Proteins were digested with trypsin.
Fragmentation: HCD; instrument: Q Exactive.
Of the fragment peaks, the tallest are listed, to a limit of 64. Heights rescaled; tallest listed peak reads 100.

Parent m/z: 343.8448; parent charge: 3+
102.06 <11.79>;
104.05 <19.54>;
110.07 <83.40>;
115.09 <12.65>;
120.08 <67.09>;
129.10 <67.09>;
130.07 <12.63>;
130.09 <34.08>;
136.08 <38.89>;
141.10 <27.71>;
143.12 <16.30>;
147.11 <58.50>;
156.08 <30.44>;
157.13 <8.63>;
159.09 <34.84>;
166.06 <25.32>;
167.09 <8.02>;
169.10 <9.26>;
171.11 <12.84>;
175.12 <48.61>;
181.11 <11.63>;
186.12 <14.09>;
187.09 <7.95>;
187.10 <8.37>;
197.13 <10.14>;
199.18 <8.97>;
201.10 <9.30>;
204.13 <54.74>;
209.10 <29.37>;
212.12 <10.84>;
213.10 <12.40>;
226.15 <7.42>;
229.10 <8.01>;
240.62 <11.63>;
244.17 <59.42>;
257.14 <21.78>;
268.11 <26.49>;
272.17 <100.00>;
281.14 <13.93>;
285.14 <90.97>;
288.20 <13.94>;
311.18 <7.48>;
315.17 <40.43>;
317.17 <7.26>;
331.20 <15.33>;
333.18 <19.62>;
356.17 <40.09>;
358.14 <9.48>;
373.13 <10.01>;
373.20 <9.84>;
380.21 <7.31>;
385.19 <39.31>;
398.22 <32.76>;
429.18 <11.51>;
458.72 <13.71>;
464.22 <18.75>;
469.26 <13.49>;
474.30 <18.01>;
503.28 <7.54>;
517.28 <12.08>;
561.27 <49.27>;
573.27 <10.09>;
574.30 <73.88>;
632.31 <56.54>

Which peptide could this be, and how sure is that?
LFHAPMEGK
Assignment confidence: 99%
Close rivals: none

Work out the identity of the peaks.
Imm-E: 102.06
Imm-M: 104.05
Imm-H: 110.07
Imm-F: 120.08
y1-18: 129.10
y1-17: 130.09
y1: 147.11
y3^2: 167.09
y2-18: 186.12
y2: 204.13
y5^2: 281.14
y3-18: 315.17
y3: 333.18
int FHA: 356.17
int PME: 358.14
b3-18: 380.21
y7^2: 385.19
b3: 398.22
int APME: 429.18
y8^2: 458.72
y4: 464.22
b4: 469.26
y5: 561.27
y6: 632.31

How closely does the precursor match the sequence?
+1.2 ppm, based on a calculated m/z of 343.8444.

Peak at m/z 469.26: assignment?
m/z 469.26, ion b4, the first 4 residues (LFHA), charge 1+.

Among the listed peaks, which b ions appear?
b3 and b4.